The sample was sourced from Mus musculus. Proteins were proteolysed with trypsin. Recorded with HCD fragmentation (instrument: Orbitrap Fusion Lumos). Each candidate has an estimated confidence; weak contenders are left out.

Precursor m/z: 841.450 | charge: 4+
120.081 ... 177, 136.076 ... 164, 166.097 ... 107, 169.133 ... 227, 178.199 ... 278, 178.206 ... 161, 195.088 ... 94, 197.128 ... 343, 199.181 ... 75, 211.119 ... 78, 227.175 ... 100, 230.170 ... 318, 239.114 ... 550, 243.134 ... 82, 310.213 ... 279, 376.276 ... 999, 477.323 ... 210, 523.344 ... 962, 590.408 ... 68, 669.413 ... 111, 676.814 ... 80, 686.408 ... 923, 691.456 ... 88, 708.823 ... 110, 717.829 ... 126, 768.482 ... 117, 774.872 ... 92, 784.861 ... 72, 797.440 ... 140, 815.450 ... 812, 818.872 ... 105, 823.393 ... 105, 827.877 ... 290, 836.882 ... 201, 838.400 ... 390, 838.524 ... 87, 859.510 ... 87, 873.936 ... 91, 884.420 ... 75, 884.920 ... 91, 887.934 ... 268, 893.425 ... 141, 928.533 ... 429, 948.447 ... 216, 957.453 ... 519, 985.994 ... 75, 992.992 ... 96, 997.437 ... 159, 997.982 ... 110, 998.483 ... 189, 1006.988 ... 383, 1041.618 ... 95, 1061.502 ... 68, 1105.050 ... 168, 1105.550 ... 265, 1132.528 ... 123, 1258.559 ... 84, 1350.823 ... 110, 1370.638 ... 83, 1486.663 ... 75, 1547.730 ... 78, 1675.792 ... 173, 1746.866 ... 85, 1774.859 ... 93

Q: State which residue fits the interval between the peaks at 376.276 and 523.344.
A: gap=147.068; residue=phenylalanine (F); residue mass=147.068

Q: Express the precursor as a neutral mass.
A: The value is 3361.771 Da, the product of (m/z − 1.00728) and 4.

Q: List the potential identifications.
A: HTPPDVEREPPDQSSIQVPVLLLEYFK[TMT6plex]
How sure: very strong, 99%
Runners-up: -

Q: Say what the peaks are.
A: {"immonium F": 120.081, "immonium Y": 136.076, "int(VP-CO)": 169.133, "int(VP)": 197.128, "int(LL-CO)": 199.181, "a2": 211.119, "int(LL)": 227.175, "whole tag": 230.170, "b2": 239.114, "int(LE)": 243.134, "int(PVL)": 310.213, "y1": 376.276, "y2": 523.344, "b12-H2O^2": 676.814, "y3": 686.408, "y4-H2O": 797.440, "y4": 815.450, "b15-H2O^2": 827.877, "b15^2": 836.882, "b16-H2O^2": 884.420, "b16-H2O^2 iso1": 884.920, "b16^2": 893.425, "y5": 928.533, "b17-H2O^2": 948.447, "b17^2": 957.453, "b18-H2O^2": 997.982, "b18-NH3^2": 998.483, "b18^2": 1006.988, "y6": 1041.618, "b9": 1061.502, "b20^2": 1105.050, "b20^2 iso1": 1105.550, "y9": 1350.823, "b12": 1370.638}

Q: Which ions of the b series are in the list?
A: b2, b9, b12, b15, b16, b17, b18 and b20.

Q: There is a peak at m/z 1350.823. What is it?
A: mz=1350.823; ion=y9; description=the last 9 residues (PVLLLEYFK), charge 1+

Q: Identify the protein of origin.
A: E3 ubiquitin-protein ligase DTX3L (Dtx3l, Q3UIR3), residues 226 to 252.

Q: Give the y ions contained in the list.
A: y1, y2, y3, y4, y5, y6 and y9.